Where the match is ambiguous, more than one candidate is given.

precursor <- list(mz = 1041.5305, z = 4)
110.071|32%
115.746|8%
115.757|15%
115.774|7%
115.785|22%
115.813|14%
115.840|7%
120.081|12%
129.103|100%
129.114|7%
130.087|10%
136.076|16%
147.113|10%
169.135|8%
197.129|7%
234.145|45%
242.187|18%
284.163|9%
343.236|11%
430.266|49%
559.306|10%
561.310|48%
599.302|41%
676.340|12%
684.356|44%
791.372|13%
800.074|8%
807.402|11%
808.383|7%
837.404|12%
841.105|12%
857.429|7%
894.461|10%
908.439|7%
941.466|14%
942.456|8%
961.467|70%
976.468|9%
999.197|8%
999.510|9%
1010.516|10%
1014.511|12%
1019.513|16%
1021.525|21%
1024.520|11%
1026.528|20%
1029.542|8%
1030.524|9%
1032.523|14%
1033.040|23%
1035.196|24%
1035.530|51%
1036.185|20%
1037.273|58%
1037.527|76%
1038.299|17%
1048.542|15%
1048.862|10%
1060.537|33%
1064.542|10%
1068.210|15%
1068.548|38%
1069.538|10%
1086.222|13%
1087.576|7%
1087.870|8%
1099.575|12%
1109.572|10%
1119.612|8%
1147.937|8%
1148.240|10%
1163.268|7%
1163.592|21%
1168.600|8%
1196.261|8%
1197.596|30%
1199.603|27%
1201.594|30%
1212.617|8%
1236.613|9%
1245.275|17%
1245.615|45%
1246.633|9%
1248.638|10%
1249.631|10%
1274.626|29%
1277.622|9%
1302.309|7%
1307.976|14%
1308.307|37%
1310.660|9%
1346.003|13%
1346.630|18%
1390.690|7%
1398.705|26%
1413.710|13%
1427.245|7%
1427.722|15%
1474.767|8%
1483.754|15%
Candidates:
* KLTSEYDALFFVNDRLDVAQAVNADGIHVGIDDMPVSK (very high)
PTMs: none
Molecular formula: C184H288N48O60S
Theoretical neutral mass: 4162.0681 Da
Intensity explained: 67%
Organism: Methanococcus maripaludis
Neutral mass: 4162.093 Da
Residues whose order the peaks leave open: K1-L2, Y6-D7, F11-D17, V18-A19, A21-V22, N23-A24, G26-I27, G30-I31
Interpreted peaks:
129.10 y1-H2O
1037.53 parent-NH3^4+ 13C
961.47 y9
1037.27 parent-NH3^4+
1035.53 b28^3+ 13C
430.27 b4
561.31 y5
234.15 y2
1245.62 b34^3+ 13C
684.36 y13^2+
599.30 y11^2+
1068.55 y21^2+
1308.31 y36^3+ 13C
1060.54 y10
110.07 immonium H
1197.60 y11
1201.59 b33^3+
1398.71 b25^2+
1035.20 b28^3+
1163.59 b20^2+
1021.53 b9
242.19 b2
1245.28 b34^3+
136.08 immonium Y
1068.21 b29^3+
1483.75 b27^2+
1307.98 y36^3+
791.37 y7
1014.51 b17^2+
120.08 immonium F
1099.58 b19^2+
676.34 y6
837.40 b7
343.24 b3
1109.57 y31^3+
559.31 b5
894.46 b24^3+
147.11 y1
1248.64 b22^2+
130.09 y1-NH3
284.16 internal PVS
1277.62 b35^3+
169.14 internal PV-CO
1168.60 b10
1474.77 b27-H2O^2+
908.44 b8
1163.27 b32^3+
197.13 internal PV
129.11 immonium R

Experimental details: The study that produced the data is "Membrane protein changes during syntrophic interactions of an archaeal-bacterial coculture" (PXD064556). Species in the dataset: Nitratidesulfovibrio vulgaris str. Hildenborough and Methanococcus maripaludis S2. The sample: treatment: monoculture; material: whole cells; medium: CCMA medium, anaerobic, 37 °C; time: stationary phase. Enzymatic digestion was performed using trypsin. Peptides were fragmented with HCD and the spectra were recorded on Orbitrap Exploris 480.